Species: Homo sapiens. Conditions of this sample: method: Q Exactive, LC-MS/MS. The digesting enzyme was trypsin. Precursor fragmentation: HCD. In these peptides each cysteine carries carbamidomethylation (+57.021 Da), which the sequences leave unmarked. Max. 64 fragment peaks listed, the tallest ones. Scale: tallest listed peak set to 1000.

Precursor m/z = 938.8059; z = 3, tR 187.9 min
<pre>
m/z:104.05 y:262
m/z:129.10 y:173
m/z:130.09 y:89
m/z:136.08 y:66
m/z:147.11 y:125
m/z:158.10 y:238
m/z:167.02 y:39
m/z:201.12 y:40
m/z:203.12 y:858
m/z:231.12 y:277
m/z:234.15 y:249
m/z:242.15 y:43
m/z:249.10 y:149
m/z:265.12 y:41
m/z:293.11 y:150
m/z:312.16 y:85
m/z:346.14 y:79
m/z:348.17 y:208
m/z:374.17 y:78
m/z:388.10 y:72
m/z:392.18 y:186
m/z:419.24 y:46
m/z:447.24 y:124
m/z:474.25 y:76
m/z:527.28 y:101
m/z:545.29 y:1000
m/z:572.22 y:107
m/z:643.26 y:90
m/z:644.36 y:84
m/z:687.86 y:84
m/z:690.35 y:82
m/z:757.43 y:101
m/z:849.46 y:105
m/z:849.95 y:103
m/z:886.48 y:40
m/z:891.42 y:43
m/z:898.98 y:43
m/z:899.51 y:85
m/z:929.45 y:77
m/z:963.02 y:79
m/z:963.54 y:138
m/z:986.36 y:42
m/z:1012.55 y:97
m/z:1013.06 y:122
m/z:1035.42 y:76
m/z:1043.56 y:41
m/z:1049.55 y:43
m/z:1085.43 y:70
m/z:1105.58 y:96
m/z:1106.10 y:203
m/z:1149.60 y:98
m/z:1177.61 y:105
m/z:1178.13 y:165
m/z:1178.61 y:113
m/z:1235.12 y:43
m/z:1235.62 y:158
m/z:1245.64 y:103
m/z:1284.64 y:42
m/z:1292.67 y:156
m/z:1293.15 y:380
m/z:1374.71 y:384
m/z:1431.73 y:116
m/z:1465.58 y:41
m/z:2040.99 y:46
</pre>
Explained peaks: 104.05 -> immonium M, 129.10 -> y1-H2O, 130.09 -> y1-NH3, 147.11 -> y1, 203.12 -> a2, 231.12 -> b2, 234.15 -> y2, 312.16 -> PVD internal, 346.14 -> b3, 527.28 -> y5-H2O, 545.29 -> y5, 644.36 -> y6, 757.43 -> y7, 849.46 -> y14 2+, 886.48 -> y8, 963.02 -> y16 2+, 1012.55 -> y17 2+, 1105.58 -> y19 2+, 1177.61 -> y21 2+, 1235.12 -> y22 2+, 1292.67 -> y23 2+
Possible sequences:
* MVDDGSGEVQVWRIENLELVPVDSK (99%)
Modified residues: none | Molecular formula: C122H196N32O42S | Monoisotopic mass: 2813.3906 Da | Bond coverage: 13 of 24 | Protein: Villin-1 (VIL1, P09327) | Protein positions: 392-416 | Observed mass: 2813.396 Da